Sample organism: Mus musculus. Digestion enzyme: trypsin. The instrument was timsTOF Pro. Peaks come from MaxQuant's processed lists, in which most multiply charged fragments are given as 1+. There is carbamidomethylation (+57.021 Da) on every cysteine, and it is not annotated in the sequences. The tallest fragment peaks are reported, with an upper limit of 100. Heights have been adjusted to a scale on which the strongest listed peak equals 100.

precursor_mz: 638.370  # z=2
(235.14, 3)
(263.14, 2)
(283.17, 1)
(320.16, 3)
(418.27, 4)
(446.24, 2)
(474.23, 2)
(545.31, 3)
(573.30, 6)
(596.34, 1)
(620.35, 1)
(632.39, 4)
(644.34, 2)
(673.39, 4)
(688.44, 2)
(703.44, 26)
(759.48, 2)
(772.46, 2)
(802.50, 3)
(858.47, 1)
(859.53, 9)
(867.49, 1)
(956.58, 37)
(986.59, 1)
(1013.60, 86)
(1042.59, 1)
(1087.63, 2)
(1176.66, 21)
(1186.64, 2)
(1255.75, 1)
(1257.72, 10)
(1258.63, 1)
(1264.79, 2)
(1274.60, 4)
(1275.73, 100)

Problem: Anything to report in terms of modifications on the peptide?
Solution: Yes, specifically hydroxyisobutyrylation on K8.

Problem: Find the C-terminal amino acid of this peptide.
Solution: Lysine, symbol K.

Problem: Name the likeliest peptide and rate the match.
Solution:
* VYGPGVAK[+86.0368]TGLK | strong, 90%

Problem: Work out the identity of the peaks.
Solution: 235.14 [a2], 263.14 [b2], 320.16 [b3], 418.27 [y4], 446.24 [a5], 474.23 [b5], 545.31 [a6], 573.30 [b6], 632.39 [y5], 644.34 [b7], 703.44 [y6], 802.50 [y7], 858.47 [b8], 859.53 [y8], 956.58 [y9], 1013.60 [y10], 1176.66 [y11], 1275.73 [p]